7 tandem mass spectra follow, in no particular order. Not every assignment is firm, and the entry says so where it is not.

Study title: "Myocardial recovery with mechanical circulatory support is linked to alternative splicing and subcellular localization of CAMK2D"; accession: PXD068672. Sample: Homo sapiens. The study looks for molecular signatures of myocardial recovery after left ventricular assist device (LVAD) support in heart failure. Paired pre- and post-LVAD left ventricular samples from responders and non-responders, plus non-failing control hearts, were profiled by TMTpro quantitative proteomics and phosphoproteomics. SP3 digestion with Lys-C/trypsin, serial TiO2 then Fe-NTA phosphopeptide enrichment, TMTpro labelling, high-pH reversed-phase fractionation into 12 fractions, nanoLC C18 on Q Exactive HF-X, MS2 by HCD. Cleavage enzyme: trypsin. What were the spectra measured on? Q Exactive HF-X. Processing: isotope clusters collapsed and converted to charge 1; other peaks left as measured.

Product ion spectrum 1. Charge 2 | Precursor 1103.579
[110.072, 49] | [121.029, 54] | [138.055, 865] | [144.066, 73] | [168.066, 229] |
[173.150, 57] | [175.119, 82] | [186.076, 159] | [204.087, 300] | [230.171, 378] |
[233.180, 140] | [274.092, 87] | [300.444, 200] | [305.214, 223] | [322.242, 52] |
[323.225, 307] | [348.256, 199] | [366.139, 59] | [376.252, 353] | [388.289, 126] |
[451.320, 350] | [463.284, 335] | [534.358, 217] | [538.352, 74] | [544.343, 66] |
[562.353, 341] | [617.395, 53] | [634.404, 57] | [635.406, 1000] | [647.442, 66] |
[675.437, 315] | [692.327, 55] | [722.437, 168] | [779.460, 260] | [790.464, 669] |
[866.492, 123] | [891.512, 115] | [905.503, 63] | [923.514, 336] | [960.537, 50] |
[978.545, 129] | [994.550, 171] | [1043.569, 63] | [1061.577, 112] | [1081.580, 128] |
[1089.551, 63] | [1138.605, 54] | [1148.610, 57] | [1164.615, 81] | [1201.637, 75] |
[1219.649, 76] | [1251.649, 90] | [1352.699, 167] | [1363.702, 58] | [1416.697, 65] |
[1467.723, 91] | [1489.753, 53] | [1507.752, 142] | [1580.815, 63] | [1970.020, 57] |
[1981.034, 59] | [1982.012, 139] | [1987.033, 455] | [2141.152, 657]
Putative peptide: [+304.2071]-ASVLDTSM[+15.9949]SAGSGSPSK[+304.2071] - high, 99%
Species: Homo sapiens | Stretches of unproven order: none
Assignments:
[110.072, 49] = ? | [121.029, 54] = ? | [138.055, 865] = ? | [144.066, 73] = ? | [168.066, 229] = ? |
[173.150, 57] = ? | [175.119, 82] = ? | [186.076, 159] = ? | [204.087, 300] = ? | [230.171, 378] = ? |
[233.180, 140] = ? | [274.092, 87] = ? | [300.444, 200] = ? | [305.214, 223] = whole tag | [322.242, 52] = ? |
[323.225, 307] = ? | [348.256, 199] = a1 | [366.139, 59] = ? | [376.252, 353] = b1 | [388.289, 126] = ? |
[451.320, 350] = y1 | [463.284, 335] = b2 | [534.358, 217] = a3 | [538.352, 74] = y2 | [544.343, 66] = b3-H2O |
[562.353, 341] = b3 | [617.395, 53] = y3-H2O | [634.404, 57] = ? | [635.406, 1000] = y3 | [647.442, 66] = a4 |
[675.437, 315] = b4 | [692.327, 55] = ? | [722.437, 168] = y4 | [779.460, 260] = y5 | [790.464, 669] = b5 |
[866.492, 123] = y6 | [891.512, 115] = b6 | [905.503, 63] = y7-H2O | [923.514, 336] = y7 | [960.537, 50] = b7-H2O |
[978.545, 129] = b7 | [994.550, 171] = y8 | [1043.569, 63] = ? | [1061.577, 112] = b8-CH4SO | [1081.580, 128] = y9 |
[1089.551, 63] = ? | [1138.605, 54] = ? | [1148.610, 57] = b9-CH4SO | [1164.615, 81] = y10-CH4SO | [1201.637, 75] = ? |
[1219.649, 76] = b10-CH4SO | [1251.649, 90] = y11-CH4SO | [1352.699, 167] = y12-CH4SO | [1363.702, 58] = b12-CH4SO | [1416.697, 65] = y12 |
[1467.723, 91] = y13-CH4SO | [1489.753, 53] = ? | [1507.752, 142] = b14-CH4SO | [1580.815, 63] = y14-CH4SO | [1970.020, 57] = ? |
[1981.034, 59] = ? | [1982.012, 139] = ? | [1987.033, 455] = ? | [2141.152, 657] = ?

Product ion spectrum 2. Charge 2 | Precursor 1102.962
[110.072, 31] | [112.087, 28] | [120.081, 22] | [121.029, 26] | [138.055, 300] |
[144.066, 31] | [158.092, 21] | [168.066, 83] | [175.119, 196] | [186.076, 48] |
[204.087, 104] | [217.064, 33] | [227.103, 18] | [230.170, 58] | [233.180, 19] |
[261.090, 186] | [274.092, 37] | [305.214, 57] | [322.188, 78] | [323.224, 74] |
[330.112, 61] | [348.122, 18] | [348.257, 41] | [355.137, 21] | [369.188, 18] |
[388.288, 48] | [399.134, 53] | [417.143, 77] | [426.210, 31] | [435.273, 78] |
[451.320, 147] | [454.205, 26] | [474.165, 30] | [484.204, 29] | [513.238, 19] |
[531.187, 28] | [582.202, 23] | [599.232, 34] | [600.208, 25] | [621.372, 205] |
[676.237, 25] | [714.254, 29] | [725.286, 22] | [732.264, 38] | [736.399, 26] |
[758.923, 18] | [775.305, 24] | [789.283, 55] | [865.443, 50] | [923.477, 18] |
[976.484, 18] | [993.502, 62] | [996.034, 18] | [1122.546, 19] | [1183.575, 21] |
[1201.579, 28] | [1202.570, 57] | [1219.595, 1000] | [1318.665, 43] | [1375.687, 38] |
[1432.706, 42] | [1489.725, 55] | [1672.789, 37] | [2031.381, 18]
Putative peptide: [+42.0106]-AM[+15.9949]SS[+79.9663]GGSGGGVPEQEDSVLFR - medium, 75% or [+42.0106]-AM[+15.9949]SSGGS[+79.9663]GGGVPEQEDSVLFR - very low, 15% or [+42.0106]-AM[+15.9949]S[+79.9663]SGGSGGGVPEQEDSVLFR - very low, 10%
Too few site-determining ions to place the modification firmly.
Species: Homo sapiens
Assignments, taking the likeliest candidate:
[110.072, 31] = ? | [112.087, 28] = imm R-NH3 | [120.081, 22] = imm F | [121.029, 26] = ? | [138.055, 300] = ? |
[144.066, 31] = ? | [158.092, 21] = y1-NH3 | [168.066, 83] = ? | [175.119, 196] = y1 | [186.076, 48] = ? |
[204.087, 104] = ? | [217.064, 33] = ? | [227.103, 18] = internal PE | [230.170, 58] = ? | [233.180, 19] = ? |
[261.090, 186] = b2 | [274.092, 37] = ? | [305.214, 57] = ? | [322.188, 78] = y2 | [323.224, 74] = ? |
[330.112, 61] = b3-H2O | [348.122, 18] = b3 | [348.257, 41] = ? | [355.137, 21] = ? | [369.188, 18] = ? |
[388.288, 48] = ? | [399.134, 53] = ? | [417.143, 77] = b4-H3PO4 | [426.210, 31] = ? | [435.273, 78] = y3 |
[451.320, 147] = ? | [454.205, 26] = ? | [474.165, 30] = b5-H3PO4 | [484.204, 29] = internal PEQE | [513.238, 19] = ? |
[531.187, 28] = b6-H3PO4 | [582.202, 23] = ? | [599.232, 34] = internal PEQED | [600.208, 25] = ? | [621.372, 205] = y5 |
[676.237, 25] = ? | [714.254, 29] = ? | [725.286, 22] = ? | [732.264, 38] = b9-H3PO4 | [736.399, 26] = y6 |
[758.923, 18] = ? | [775.305, 24] = ? | [789.283, 55] = b10-H3PO4 | [865.443, 50] = y7 | [923.477, 18] = ? |
[976.484, 18] = ? | [993.502, 62] = y8 | [996.034, 18] = ? | [1122.546, 19] = y9 | [1183.575, 21] = ? |
[1201.579, 28] = y10-H2O | [1202.570, 57] = y10-NH3 | [1219.595, 1000] = y10 | [1318.665, 43] = y11 | [1375.687, 38] = y12 |
[1432.706, 42] = y13 | [1489.725, 55] = y14 | [1672.789, 37] = y17-H2O | [2031.381, 18] = ?

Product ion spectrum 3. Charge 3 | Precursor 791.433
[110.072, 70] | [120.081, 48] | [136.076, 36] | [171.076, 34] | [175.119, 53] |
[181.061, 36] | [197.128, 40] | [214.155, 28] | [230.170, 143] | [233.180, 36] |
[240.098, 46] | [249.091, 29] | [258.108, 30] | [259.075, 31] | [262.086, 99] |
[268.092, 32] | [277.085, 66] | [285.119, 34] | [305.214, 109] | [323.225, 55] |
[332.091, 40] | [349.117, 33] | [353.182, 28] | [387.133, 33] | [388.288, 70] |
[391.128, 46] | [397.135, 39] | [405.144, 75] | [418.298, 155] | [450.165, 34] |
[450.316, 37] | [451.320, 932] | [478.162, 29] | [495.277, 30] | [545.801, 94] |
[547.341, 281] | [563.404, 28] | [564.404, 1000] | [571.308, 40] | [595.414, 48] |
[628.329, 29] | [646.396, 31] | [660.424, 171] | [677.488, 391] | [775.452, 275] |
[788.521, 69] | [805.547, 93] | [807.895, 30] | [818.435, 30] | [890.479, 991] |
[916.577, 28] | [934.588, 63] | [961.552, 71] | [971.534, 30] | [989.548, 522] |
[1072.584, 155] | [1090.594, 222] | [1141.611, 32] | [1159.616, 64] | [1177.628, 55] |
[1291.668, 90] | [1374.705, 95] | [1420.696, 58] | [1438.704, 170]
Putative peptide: [+304.2071]-LELDDVTSNM[+15.9949]EQIIK[+304.2071] - high, 99%
Stretches of unproven order: none
Assignments:
[110.072, 70] = ? | [120.081, 48] = ? | [136.076, 36] = ? | [171.076, 34] = ? | [175.119, 53] = ? |
[181.061, 36] = ? | [197.128, 40] = ? | [214.155, 28] = ? | [230.170, 143] = ? | [233.180, 36] = ? |
[240.098, 46] = internal EQ-H2O | [249.091, 29] = internal M[+15.9949]E-CO | [258.108, 30] = internal EQ | [259.075, 31] = internal M[+15.9949]E-H2O | [262.086, 99] = internal NM[+15.9949] |
[268.092, 32] = ? | [277.085, 66] = internal M[+15.9949]E | [285.119, 34] = ? | [305.214, 109] = whole tag | [323.225, 55] = ? |
[332.091, 40] = ? | [349.117, 33] = internal SNM[+15.9949] | [353.182, 28] = ? | [387.133, 33] = internal M[+15.9949]EQ-H2O | [388.288, 70] = ? |
[391.128, 46] = internal NM[+15.9949]E | [397.135, 39] = ? | [405.144, 75] = internal M[+15.9949]EQ | [418.298, 155] = b1 | [450.165, 34] = internal TSNM[+15.9949] |
[450.316, 37] = ? | [451.320, 932] = y1 | [478.162, 29] = internal SNM[+15.9949]E | [495.277, 30] = ? | [545.801, 94] = ? |
[547.341, 281] = b2 | [563.404, 28] = ? | [564.404, 1000] = y2 | [571.308, 40] = ? | [595.414, 48] = ? |
[628.329, 29] = ? | [646.396, 31] = ? | [660.424, 171] = b3 | [677.488, 391] = y3 | [775.452, 275] = b4 |
[788.521, 69] = y4-NH3 | [805.547, 93] = y4 | [807.895, 30] = ? | [818.435, 30] = ? | [890.479, 991] = b5 |
[916.577, 28] = y5-H2O | [934.588, 63] = y5 | [961.552, 71] = a6 | [971.534, 30] = b6-H2O | [989.548, 522] = b6 |
[1072.584, 155] = b7-H2O | [1090.594, 222] = b7 | [1141.611, 32] = ? | [1159.616, 64] = b8-H2O | [1177.628, 55] = b8 |
[1291.668, 90] = b9 | [1374.705, 95] = b10-CH4SO | [1420.696, 58] = b10-H2O | [1438.704, 170] = b10

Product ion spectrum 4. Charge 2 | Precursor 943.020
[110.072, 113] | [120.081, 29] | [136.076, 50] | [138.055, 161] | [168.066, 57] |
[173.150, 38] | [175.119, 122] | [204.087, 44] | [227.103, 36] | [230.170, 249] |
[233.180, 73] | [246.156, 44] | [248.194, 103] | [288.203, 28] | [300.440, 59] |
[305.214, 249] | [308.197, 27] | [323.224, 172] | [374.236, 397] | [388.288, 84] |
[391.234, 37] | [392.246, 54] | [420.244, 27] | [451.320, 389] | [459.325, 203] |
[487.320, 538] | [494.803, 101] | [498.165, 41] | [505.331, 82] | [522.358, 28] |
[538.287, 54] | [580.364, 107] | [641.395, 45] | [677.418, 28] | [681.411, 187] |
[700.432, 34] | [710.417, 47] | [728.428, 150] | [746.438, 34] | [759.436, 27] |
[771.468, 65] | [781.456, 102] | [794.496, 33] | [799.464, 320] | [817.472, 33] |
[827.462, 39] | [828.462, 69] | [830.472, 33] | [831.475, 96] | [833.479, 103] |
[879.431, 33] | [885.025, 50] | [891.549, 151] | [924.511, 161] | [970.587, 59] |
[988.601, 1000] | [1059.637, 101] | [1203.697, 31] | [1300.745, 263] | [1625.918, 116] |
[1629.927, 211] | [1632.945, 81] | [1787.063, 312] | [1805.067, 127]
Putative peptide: [+304.2071]-S[+79.9663]LPGSAPPLTEK[+304.2071] - high, 99%
Species: Homo sapiens | Stretches of unproven order: S1-L2, G4-S5
Assignments:
[110.072, 113] = ? | [120.081, 29] = ? | [136.076, 50] = ? | [138.055, 161] = ? | [168.066, 57] = ? |
[173.150, 38] = ? | [175.119, 122] = ? | [204.087, 44] = ? | [227.103, 36] = ? | [230.170, 249] = ? |
[233.180, 73] = ? | [246.156, 44] = ? | [248.194, 103] = ? | [288.203, 28] = ? | [300.440, 59] = ? |
[305.214, 249] = whole tag | [308.197, 27] = internal PPL | [323.224, 172] = ? | [374.236, 397] = ? | [388.288, 84] = ? |
[391.234, 37] = ? | [392.246, 54] = ? | [420.244, 27] = ? | [451.320, 389] = y1 | [459.325, 203] = ? |
[487.320, 538] = b2-H3PO4 | [494.803, 101] = y6++ | [498.165, 41] = ? | [505.331, 82] = ? | [522.358, 28] = ? |
[538.287, 54] = internal PPLTE | [580.364, 107] = y2 | [641.395, 45] = b4-H3PO4 | [677.418, 28] = ? | [681.411, 187] = y3 |
[700.432, 34] = ? | [710.417, 47] = ? | [728.428, 150] = b5-H3PO4 | [746.438, 34] = ? | [759.436, 27] = ? |
[771.468, 65] = ? | [781.456, 102] = ? | [794.496, 33] = y4 | [799.464, 320] = b6-H3PO4 | [817.472, 33] = ? |
[827.462, 39] = ? | [828.462, 69] = ? | [830.472, 33] = ? | [831.475, 96] = ? | [833.479, 103] = ? |
[879.431, 33] = b6-H2O | [885.025, 50] = ? | [891.549, 151] = y5 | [924.511, 161] = ? | [970.587, 59] = y6-H2O |
[988.601, 1000] = y6 | [1059.637, 101] = y7 | [1203.697, 31] = y9 | [1300.745, 263] = y10 | [1625.918, 116] = ? |
[1629.927, 211] = ? | [1632.945, 81] = ? | [1787.063, 312] = ? | [1805.067, 127] = ?

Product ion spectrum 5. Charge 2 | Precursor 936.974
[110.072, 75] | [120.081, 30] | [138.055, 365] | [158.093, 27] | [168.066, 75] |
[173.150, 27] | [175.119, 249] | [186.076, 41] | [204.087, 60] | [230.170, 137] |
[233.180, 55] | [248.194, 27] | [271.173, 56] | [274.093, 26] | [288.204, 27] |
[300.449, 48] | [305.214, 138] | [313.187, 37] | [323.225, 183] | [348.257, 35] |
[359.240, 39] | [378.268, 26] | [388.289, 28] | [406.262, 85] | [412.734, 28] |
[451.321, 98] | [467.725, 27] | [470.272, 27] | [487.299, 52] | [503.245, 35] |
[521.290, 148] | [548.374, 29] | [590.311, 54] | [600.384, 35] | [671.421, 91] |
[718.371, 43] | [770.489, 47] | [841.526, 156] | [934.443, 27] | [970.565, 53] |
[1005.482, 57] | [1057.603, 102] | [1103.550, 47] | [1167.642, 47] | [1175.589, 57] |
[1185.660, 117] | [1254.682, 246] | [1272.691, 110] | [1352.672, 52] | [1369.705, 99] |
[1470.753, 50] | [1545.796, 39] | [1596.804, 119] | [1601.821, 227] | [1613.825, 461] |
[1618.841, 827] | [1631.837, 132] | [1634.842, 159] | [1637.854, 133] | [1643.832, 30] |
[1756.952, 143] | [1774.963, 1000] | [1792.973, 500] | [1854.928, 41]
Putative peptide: [+304.2071]-TDS[+79.9663]QSEAVAIQAIR - high, 99%
Species: Homo sapiens | Stretches of unproven order: none
Assignments:
[110.072, 75] = ? | [120.081, 30] = ? | [138.055, 365] = ? | [158.093, 27] = y1-NH3 | [168.066, 75] = ? |
[173.150, 27] = ? | [175.119, 249] = y1 | [186.076, 41] = ? | [204.087, 60] = ? | [230.170, 137] = ? |
[233.180, 55] = ? | [248.194, 27] = ? | [271.173, 56] = y2-NH3 | [274.093, 26] = ? | [288.204, 27] = y2 |
[300.449, 48] = ? | [305.214, 138] = whole tag | [313.187, 37] = internal AIQ | [323.225, 183] = ? | [348.257, 35] = ? |
[359.240, 39] = y3 | [378.268, 26] = a1 | [388.289, 28] = ? | [406.262, 85] = b1 | [412.734, 28] = ? |
[451.321, 98] = ? | [467.725, 27] = ? | [470.272, 27] = y4-NH3 | [487.299, 52] = y4 | [503.245, 35] = ? |
[521.290, 148] = b2 | [548.374, 29] = ? | [590.311, 54] = b3-H3PO4 | [600.384, 35] = y5 | [671.421, 91] = y6 |
[718.371, 43] = b4-H3PO4 | [770.489, 47] = y7 | [841.526, 156] = y8 | [934.443, 27] = b6-H3PO4 | [970.565, 53] = y9 |
[1005.482, 57] = b7-H3PO4 | [1057.603, 102] = y10 | [1103.550, 47] = ? | [1167.642, 47] = y11-H2O | [1175.589, 57] = b9-H3PO4 |
[1185.660, 117] = y11 | [1254.682, 246] = y12-H3PO4 | [1272.691, 110] = ? | [1352.672, 52] = ? | [1369.705, 99] = y13-H3PO4 |
[1470.753, 50] = ? | [1545.796, 39] = ? | [1596.804, 119] = ? | [1601.821, 227] = ? | [1613.825, 461] = ? |
[1618.841, 827] = ? | [1631.837, 132] = ? | [1634.842, 159] = ? | [1637.854, 133] = ? | [1643.832, 30] = ? |
[1756.952, 143] = ? | [1774.963, 1000] = ? | [1792.973, 500] = ? | [1854.928, 41] = ?

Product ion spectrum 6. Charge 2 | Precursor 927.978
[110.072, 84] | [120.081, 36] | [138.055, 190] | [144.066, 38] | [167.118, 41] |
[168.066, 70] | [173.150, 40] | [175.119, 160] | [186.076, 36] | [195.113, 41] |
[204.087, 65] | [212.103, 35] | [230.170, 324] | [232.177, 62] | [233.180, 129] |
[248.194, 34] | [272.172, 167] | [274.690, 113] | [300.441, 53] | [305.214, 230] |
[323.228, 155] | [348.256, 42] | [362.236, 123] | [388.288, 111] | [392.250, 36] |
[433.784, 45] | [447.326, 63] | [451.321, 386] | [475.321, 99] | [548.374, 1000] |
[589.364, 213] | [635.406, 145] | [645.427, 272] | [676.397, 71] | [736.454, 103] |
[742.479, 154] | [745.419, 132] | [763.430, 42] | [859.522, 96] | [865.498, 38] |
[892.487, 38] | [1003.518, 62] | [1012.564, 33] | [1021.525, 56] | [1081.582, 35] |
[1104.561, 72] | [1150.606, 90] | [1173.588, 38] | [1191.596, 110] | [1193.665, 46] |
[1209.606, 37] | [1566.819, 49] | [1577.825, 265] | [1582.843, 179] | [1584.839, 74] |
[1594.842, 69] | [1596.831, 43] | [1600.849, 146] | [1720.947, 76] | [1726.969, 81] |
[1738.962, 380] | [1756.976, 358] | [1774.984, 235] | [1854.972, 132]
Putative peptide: [+304.2071]-GLNSS[+79.9663]FETSPK[+304.2071] - high, 98%
Species: Homo sapiens | Stretches of unproven order: none
Assignments:
[110.072, 84] = ? | [120.081, 36] = imm F | [138.055, 190] = ? | [144.066, 38] = ? | [167.118, 41] = ? |
[168.066, 70] = ? | [173.150, 40] = ? | [175.119, 160] = ? | [186.076, 36] = ? | [195.113, 41] = ? |
[204.087, 65] = ? | [212.103, 35] = ? | [230.170, 324] = ? | [232.177, 62] = ? | [233.180, 129] = ? |
[248.194, 34] = ? | [272.172, 167] = ? | [274.690, 113] = ? | [300.441, 53] = ? | [305.214, 230] = whole tag |
[323.228, 155] = ? | [348.256, 42] = ? | [362.236, 123] = b1 | [388.288, 111] = ? | [392.250, 36] = ? |
[433.784, 45] = ? | [447.326, 63] = a2 | [451.321, 386] = y1 | [475.321, 99] = b2 | [548.374, 1000] = y2 |
[589.364, 213] = b3 | [635.406, 145] = y3 | [645.427, 272] = ? | [676.397, 71] = b4 | [736.454, 103] = y4 |
[742.479, 154] = ? | [745.419, 132] = b5-H3PO4 | [763.430, 42] = ? | [859.522, 96] = ? | [865.498, 38] = y5 |
[892.487, 38] = b6-H3PO4 | [1003.518, 62] = ? | [1012.564, 33] = y6 | [1021.525, 56] = b7-H3PO4 | [1081.582, 35] = y7-H3PO4 |
[1104.561, 72] = ? | [1150.606, 90] = ? | [1173.588, 38] = ? | [1191.596, 110] = ? | [1193.665, 46] = ? |
[1209.606, 37] = b9-H3PO4 | [1566.819, 49] = ? | [1577.825, 265] = ? | [1582.843, 179] = ? | [1584.839, 74] = ? |
[1594.842, 69] = ? | [1596.831, 43] = ? | [1600.849, 146] = ? | [1720.947, 76] = ? | [1726.969, 81] = ? |
[1738.962, 380] = ? | [1756.976, 358] = ? | [1774.984, 235] = ? | [1854.972, 132] = ?

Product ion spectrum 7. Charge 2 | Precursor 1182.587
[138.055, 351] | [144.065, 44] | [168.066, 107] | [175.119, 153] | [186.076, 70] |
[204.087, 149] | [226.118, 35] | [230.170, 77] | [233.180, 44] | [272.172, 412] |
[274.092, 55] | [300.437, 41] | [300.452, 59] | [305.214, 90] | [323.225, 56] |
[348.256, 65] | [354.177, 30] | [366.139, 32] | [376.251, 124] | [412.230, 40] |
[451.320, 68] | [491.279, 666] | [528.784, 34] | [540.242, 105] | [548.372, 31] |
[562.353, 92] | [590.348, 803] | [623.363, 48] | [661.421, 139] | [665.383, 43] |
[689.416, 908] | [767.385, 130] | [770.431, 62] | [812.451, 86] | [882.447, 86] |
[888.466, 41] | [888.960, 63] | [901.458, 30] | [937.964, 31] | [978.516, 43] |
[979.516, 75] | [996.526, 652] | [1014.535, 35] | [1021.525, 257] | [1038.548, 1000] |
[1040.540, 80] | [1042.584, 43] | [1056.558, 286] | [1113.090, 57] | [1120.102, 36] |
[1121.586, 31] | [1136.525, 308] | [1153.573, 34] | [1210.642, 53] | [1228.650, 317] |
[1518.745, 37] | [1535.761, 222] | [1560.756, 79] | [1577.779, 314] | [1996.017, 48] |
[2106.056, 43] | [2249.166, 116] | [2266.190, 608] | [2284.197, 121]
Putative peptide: [+304.2071]-ADVVPQQADPEFPRAS[+79.9663]PR - high, 99%
Species: Homo sapiens | Stretches of unproven order: P5-Q7, A8-D9, P10-S16
Assignments:
[138.055, 351] = ? | [144.065, 44] = ? | [168.066, 107] = ? | [175.119, 153] = y1 | [186.076, 70] = ? |
[204.087, 149] = ? | [226.118, 35] = internal PQ | [230.170, 77] = ? | [233.180, 44] = ? | [272.172, 412] = y2 |
[274.092, 55] = ? | [300.437, 41] = ? | [300.452, 59] = ? | [305.214, 90] = whole tag | [323.225, 56] = ? |
[348.256, 65] = a1 | [354.177, 30] = internal PQQ | [366.139, 32] = ? | [376.251, 124] = b1 | [412.230, 40] = y4-H3PO4 |
[451.320, 68] = ? | [491.279, 666] = b2 | [528.784, 34] = ? | [540.242, 105] = internal PQQAD | [548.372, 31] = ? |
[562.353, 92] = a3 | [590.348, 803] = b3 | [623.363, 48] = ? | [661.421, 139] = a4 | [665.383, 43] = y6-H3PO4 |
[689.416, 908] = b4 | [767.385, 130] = ? | [770.431, 62] = ? | [812.451, 86] = y7-H3PO4 | [882.447, 86] = ? |
[888.466, 41] = y16-H3PO4++ | [888.960, 63] = ? | [901.458, 30] = ? | [937.964, 31] = ? | [978.516, 43] = ? |
[979.516, 75] = ? | [996.526, 652] = ? | [1014.535, 35] = ? | [1021.525, 257] = ? | [1038.548, 1000] = y9-H3PO4 |
[1040.540, 80] = ? | [1042.584, 43] = b7 | [1056.558, 286] = ? | [1113.090, 57] = ? | [1120.102, 36] = ? |
[1121.586, 31] = ? | [1136.525, 308] = y9 | [1153.573, 34] = y10-H3PO4 | [1210.642, 53] = b9-H2O | [1228.650, 317] = b9 |
[1518.745, 37] = ? | [1535.761, 222] = ? | [1560.756, 79] = ? | [1577.779, 314] = y14-H3PO4 | [1996.017, 48] = ? |
[2106.056, 43] = ? | [2249.166, 116] = ? | [2266.190, 608] = ? | [2284.197, 121] = ?